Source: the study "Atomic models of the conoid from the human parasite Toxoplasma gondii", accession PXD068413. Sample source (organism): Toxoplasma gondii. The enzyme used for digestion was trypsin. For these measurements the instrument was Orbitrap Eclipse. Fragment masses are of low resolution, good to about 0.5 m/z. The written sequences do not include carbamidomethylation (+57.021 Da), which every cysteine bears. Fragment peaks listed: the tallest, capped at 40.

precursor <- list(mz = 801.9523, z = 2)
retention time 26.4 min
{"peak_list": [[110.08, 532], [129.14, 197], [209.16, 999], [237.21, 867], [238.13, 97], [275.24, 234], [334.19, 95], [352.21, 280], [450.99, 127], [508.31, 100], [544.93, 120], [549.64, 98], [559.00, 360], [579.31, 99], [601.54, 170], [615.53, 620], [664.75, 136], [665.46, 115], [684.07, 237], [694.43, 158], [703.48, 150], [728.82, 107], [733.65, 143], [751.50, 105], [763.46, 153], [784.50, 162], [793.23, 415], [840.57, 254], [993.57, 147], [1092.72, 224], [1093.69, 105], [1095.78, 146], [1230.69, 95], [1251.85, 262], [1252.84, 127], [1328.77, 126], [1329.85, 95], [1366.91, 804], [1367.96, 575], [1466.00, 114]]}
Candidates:
1) HVN[Deamidated]GVAAIHSELVKK | confident
Cleavages seen: 10 of 14
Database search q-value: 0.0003
Taxon: Toxoplasma gondii
Neutral mass: 1601.890 Da
Residues the ladder does not order: G4-V5, A7-I8, S10-E11
Identified fragments: y1-H2O 129.14, a2 209.16, b2 237.21, y2 275.24, b3-H2O 334.19, b3 352.21, b9(2+) 450.99, b5 508.31, b11(2+) 559.00, b6 579.31, b12(2+) 615.53, y13(2+) 684.07, y6 703.48, y14(2+) 733.65, b8 763.46, precursor-H2O(2+) 793.23, y7 840.57, y10 1095.78, y12 1251.85, y12 iso1 1252.84, b13 1328.77, b13 iso1 1329.85, y13 1366.91, y13 iso1 1367.96, y14 1466.00